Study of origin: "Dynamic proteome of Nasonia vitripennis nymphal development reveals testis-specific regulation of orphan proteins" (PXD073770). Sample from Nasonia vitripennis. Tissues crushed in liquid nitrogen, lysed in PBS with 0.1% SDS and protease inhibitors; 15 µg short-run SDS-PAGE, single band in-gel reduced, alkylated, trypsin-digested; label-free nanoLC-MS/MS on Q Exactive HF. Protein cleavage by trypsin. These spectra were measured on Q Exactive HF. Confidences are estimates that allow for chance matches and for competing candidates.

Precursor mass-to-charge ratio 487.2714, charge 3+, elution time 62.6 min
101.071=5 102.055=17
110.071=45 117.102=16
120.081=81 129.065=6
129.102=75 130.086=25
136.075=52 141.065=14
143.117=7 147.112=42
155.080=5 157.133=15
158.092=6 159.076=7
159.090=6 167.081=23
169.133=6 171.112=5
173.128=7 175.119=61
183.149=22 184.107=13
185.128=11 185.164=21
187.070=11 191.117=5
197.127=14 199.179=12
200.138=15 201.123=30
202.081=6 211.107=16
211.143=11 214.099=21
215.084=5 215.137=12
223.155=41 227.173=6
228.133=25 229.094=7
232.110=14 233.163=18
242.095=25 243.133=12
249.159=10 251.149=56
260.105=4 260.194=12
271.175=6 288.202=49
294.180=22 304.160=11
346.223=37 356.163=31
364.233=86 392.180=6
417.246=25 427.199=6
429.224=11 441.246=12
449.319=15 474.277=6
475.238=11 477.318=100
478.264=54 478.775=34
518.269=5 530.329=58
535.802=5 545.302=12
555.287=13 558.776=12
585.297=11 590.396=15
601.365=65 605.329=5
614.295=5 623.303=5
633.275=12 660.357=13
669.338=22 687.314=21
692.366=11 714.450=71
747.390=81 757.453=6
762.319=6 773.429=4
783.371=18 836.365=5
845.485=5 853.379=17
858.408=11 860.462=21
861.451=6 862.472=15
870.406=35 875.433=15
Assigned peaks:
y1 +K 147.112
y2 +F 294.180
y3 +F 441.246
y4 +N 555.287
y5 +N 669.338
y6 +N 783.371
y7 +S 870.406
y10^2 +III 605.329
b2 +HI 251.149
b3 +I 364.233
b4 +I 477.318
b5 +I 590.396
y1-18 129.102
y1-17 130.086
y7-17 853.379
y7-17^2 427.199
b3-18 346.223
a2 223.155
a4 449.319
H immonium 110.071
F immonium 120.081
Best match: HIIIISNNNFFK (prob. 99%)
Elemental formula: C69H106N18O17; Calculated mass: 1458.7983 Da; Precursor mass error: -4.1 ppm; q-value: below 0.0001; Observed mass: 1458.792 Da